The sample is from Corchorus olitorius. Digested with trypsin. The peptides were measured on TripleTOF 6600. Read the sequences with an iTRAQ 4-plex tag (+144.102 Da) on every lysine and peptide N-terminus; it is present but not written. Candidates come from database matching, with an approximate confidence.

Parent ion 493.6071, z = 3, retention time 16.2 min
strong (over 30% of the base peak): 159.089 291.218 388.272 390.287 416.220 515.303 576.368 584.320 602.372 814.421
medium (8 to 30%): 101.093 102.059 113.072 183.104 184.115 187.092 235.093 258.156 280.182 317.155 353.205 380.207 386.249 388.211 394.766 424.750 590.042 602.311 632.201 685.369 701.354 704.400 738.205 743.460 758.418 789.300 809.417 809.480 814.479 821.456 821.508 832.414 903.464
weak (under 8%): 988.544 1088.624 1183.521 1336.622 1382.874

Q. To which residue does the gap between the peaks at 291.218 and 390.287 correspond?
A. The interval measures 99.069 and matches valine (V), residue mass 99.068.

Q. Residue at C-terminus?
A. K (lysine).

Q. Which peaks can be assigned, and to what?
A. 291.218 is y1 | 390.287 is y2 | 576.368 is y3 | 317.155 is b2 | 416.220 is b3 | 515.303 is b4 | 602.311 is b5 | 832.414 is b7 | 903.464 is b8 | 280.182 is y3-NH3(2+) | 758.418 is y5-H2O | 380.207 is y5-NH3(2+) | 584.320 is b5-H2O | 685.369 is b6-H2O | 814.421 is b7-H2O | 102.059 is imm E | 159.089 is imm W

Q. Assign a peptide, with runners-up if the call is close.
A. DGVVSTEAWVK, probability 0.99

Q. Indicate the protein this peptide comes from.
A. Carboxypeptidase (COLO4_20490, A0A1R3IZS6), residues 363 to 373.

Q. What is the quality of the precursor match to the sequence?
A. By calculation the m/z is 493.6080, which means an error of -1.7 ppm.